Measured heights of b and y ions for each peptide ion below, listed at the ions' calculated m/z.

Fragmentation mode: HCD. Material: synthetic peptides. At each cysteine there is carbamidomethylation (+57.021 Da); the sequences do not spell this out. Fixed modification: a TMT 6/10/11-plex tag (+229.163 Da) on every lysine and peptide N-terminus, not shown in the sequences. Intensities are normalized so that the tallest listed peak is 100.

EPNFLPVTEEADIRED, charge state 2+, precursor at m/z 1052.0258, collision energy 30
359.21 82 "b1"
419.19 6 "y3"
532.27 100 "y4"
570.31 7 "b3"
717.38 22 "b4"
718.34 11 "y6"
830.46 50 "b5"
847.38 8 "y7"
872.92 4 "y15(2+)"
920.99 9 "b14(2+)"
976.42 4 "y8"
985.51 15 "b15(2+)"
1026.58 7 "b7"
1077.47 4 "y9"
1127.63 3 "b8"
1256.67 3 "b9"
1273.59 48 "y11"
1385.71 6 "b10"
1386.67 8 "y12"
1571.78 21 "b12"
1744.84 19 "y15"

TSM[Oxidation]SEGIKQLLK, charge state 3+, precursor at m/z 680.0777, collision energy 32
331.22 38 "b1"
376.28 99 "y1"
418.25 18 "b2"
489.36 61 "y2"
544.38 67 "y5(2+)"
565.29 8 "b3"
600.93 10 "y6(2+)"
602.44 40 "y3"
629.44 100 "y7(2+)"
654.87 45 "b8(2+)"
693.96 50 "y8(2+)"
718.89 34 "b9(2+)"
730.50 48 "y4"
737.47 46 "y9(2+)"
775.44 45 "b10(2+)"
781.36 22 "b5"
810.99 7 "y10(2+)"
831.98 40 "b11(2+)"
838.38 11 "b6"
854.51 33 "y11(2+)"
951.47 8 "b7"
1087.76 9 "y5"

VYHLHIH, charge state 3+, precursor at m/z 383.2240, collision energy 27
156.08 100 "y1"
203.61 9 "y3(2+)"
260.16 15 "y4(2+)"
269.16 33 "y2"
315.18 45 "b3(2+)"
328.68 6 "y5(2+)"
329.24 34 "b1"
371.73 5 "b4(2+)"
406.22 34 "y3"
410.22 7 "y6(2+)"
440.26 51 "b5(2+)"
492.30 99 "b2"
496.80 8 "b6(2+)"
519.30 24 "y4"
629.36 56 "b3"
656.36 5 "y5"
742.44 47 "b4"

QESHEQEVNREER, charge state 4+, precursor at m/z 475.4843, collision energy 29
175.12 8 "y1"
304.16 15 "y2"
356.18 23 "b4(2+)"
401.71 23 "y6(2+)"
420.71 23 "b5(2+)"
442.54 31 "y10(3+)"
466.23 15 "y7(2+)"
471.56 85 "y11(3+)"
484.74 15 "b6(2+)"
487.27 46 "b2"
530.26 62 "y8(2+)"
532.59 15 "b11(3+)"
549.26 15 "b7(2+)"
574.30 38 "b3"
575.61 8 "b12(3+)"
594.78 100 "y9(2+)"
663.31 15 "y10(2+)"

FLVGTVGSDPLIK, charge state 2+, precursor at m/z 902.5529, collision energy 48
376.28 44 "y1"
377.24 100 "b1"
489.36 20 "y2"
490.32 55 "b2"
589.39 19 "b3"
602.44 5 "y3"
646.41 16 "b4"
699.50 22 "y4"
747.46 9 "b5"
846.53 2 "b6"
903.55 1 "b7"
1105.61 3 "b9"

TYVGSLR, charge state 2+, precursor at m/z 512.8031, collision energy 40
175.12 100 "y1"
288.20 11 "y2"
331.22 30 "b1"
375.24 4 "y3"
432.26 11 "y4"
494.28 53 "b2"
531.32 8 "y5"
593.35 26 "b3"
650.37 45 "b4"
694.39 19 "y6"
737.40 40 "b5"